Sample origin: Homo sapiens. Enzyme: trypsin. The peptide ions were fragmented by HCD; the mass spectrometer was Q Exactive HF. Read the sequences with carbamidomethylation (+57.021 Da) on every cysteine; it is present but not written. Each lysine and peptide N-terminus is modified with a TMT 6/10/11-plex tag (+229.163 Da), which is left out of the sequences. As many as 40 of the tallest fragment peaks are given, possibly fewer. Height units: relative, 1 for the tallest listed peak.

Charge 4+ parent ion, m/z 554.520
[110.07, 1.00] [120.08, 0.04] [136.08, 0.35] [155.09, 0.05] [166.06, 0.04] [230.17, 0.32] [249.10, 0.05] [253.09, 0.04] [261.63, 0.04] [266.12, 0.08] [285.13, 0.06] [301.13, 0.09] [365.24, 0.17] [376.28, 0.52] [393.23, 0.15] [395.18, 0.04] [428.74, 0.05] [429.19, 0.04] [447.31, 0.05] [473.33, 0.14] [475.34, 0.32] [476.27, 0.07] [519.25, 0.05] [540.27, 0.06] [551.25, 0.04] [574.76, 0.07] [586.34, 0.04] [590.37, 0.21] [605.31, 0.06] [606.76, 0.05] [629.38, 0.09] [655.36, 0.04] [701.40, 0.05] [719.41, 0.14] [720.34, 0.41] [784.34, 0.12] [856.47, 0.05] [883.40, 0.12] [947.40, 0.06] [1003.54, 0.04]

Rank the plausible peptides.
YM(ox)EDYHQFHEDVK - 99%

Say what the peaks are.
ion	m/z
H immonium	110.07
F immonium	120.08
Y immonium	136.08
whole tag	230.17
HQ internal	266.12
FH internal	285.13
YH internal	301.13
a1	365.24
y1	376.28
b1	393.23
y5²⁺	428.74
YHQ internal	429.19
y2	475.34
b2-CH4SO	476.27
b2	540.27
y3	590.37
b3-CH4SO	605.31
b7²⁺	606.76
y4-H2O	701.40
y4	719.41
b4-CH4SO	720.34
b4	784.34
y5	856.47
b5-CH4SO	883.40
b5	947.40
y6	1003.54

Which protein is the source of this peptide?
Periplakin (PPL, O60437), residues 318 to 330.

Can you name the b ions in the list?
b1, b2, b4, b5 and b7.